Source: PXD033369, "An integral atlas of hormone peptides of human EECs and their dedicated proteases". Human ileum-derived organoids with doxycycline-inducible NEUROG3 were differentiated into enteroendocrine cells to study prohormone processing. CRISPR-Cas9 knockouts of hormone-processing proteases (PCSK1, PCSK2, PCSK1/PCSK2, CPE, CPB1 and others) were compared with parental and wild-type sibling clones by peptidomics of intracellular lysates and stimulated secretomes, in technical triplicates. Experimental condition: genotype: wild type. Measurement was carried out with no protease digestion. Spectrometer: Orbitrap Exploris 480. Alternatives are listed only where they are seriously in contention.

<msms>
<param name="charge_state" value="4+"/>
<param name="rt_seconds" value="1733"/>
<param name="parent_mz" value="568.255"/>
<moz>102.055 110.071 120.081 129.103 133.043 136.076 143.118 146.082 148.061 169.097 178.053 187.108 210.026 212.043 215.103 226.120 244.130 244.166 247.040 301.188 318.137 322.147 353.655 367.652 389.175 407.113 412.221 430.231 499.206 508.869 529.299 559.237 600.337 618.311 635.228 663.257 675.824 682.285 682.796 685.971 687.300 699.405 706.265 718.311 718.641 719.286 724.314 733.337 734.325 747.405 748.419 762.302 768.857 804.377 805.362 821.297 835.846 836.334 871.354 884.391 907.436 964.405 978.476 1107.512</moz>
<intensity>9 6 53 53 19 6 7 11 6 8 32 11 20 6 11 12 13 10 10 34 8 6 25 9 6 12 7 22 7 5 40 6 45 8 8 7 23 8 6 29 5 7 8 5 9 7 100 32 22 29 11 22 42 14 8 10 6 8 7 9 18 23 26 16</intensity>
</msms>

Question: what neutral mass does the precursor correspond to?
(m/z − 1.00728) × 4 = 2268.991 Da.

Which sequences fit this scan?
VDKC(cam)C(cam)AADDKEAC(cam)FAVEGPK, 99%

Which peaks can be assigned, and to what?
102.055 E immonium, 120.081 F immonium, 129.103 y1-H2O, 133.043 C(cam) immonium, 187.108 a2, 215.103 b2, 244.130 int(DK), 244.166 y2, 301.188 y3, 367.652 b6++, 412.221 y4-H2O, 430.231 y4, 529.299 y5, 600.337 y6, 618.311 y11++, 663.257 b5, 675.824 y12++, 682.285 b12++, 685.971 y18+++, 724.314 y19+++, 733.337 y13++, 747.405 y7, 762.302 b13++, 768.857 y14++, 804.377 y15++, 871.354 b15++, 884.391 y16++, 907.436 y8, 964.405 y17++, 978.476 y9, 1107.512 y10

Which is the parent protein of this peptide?
Albumin (ALB, P02769, Bos taurus), residues 578 to 597.